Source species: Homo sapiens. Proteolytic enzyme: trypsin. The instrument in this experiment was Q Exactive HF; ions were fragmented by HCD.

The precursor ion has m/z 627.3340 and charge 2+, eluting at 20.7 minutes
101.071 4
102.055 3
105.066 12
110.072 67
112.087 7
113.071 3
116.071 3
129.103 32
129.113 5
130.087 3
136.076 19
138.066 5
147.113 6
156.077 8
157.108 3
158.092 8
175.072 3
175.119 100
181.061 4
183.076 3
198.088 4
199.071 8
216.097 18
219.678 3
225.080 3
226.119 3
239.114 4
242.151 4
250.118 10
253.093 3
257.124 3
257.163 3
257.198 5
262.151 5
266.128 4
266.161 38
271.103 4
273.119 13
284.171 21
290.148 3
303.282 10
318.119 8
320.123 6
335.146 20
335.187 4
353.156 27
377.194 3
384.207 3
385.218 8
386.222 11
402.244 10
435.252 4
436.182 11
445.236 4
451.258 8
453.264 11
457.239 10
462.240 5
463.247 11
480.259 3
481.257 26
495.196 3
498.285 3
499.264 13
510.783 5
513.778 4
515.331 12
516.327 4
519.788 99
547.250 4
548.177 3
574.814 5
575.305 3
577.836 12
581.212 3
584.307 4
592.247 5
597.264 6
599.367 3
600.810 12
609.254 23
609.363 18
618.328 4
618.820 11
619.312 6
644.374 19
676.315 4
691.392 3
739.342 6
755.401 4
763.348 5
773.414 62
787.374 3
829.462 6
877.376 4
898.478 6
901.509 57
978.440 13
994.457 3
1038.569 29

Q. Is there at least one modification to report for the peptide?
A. No.

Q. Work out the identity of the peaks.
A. 175.12 is y1 +R, 402.24 is y4 +GAV, 515.33 is y5 +L, 644.37 is y6 +E, 773.41 is y7 +E, 901.51 is y8 +K, 451.26 is y8^2+, 1038.57 is y9 +H, 519.79 is y9^2+, 216.10 is b2 +SQ, 353.16 is b3 +H, 739.34 is b6 +KEE, 157.11 is y1-18, 158.09 is y1-17, 257.16 is y2-17, 385.22 is y4-17, 755.40 is y7-18, 510.78 is y9-18^2+, 574.81 is y10-18^2+, 575.31 is y10-17^2+, 198.09 is b2-18, 199.07 is b2-17, 335.15 is b3-18, 618.33 is precursor-18^2+, 618.82 is precursor-17^2+, 242.15 is internal LGA, 266.16 is internal HK, 101.07 is Imm-Q, 102.06 is Imm-E, 110.07 is Imm-H, 112.09 is Imm-R-17, 129.11 is Imm-R

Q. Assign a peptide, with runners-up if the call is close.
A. SQHKEELGAVR
P(correct): 99%

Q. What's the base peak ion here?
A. The signal at m/z 175.119 is annotated y1: the last residue (R), charge 1+.

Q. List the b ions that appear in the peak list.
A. b2, b3 and b6.

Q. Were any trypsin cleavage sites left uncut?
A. 1 left uncut: after K4.

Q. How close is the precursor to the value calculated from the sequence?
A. Theoretical m/z = 627.3335, thus error = +0.8 ppm.